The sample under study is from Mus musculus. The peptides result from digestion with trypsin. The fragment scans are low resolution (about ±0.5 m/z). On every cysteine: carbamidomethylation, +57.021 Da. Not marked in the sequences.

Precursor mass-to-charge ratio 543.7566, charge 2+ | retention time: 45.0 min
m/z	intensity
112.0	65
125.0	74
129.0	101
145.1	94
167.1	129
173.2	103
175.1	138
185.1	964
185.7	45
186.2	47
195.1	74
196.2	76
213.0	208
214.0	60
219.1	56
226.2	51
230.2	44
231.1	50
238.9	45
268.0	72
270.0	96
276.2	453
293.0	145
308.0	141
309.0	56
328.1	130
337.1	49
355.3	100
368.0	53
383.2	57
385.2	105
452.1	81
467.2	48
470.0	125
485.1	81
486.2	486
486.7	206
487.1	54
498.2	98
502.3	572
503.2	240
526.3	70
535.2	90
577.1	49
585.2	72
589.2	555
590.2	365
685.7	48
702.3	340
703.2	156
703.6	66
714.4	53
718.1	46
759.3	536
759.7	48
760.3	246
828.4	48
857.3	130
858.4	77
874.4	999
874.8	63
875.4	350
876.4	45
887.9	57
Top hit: DPN(+0.98)GLSPETR (near certain)
Mods: deamidation on N3
Backbone bonds with an ion: 8 of 9
Taxon: Mus musculus
Peak identities: y1 = 175.1, a2 = 185.1, b2-H2O = 195.1, b2 = 213.0, y2 = 276.2, b3 = 328.1, b4-NH3 = 368.0, b4 = 385.2, y4-NH3 = 485.1, y9++ = 486.2, b5 = 498.2, y4 = 502.3, y4 M+1 = 503.2, b6 = 585.2, y5 = 589.2, y6 = 702.3, y6 M+1 = 703.2, y7 = 759.3, y8 = 874.4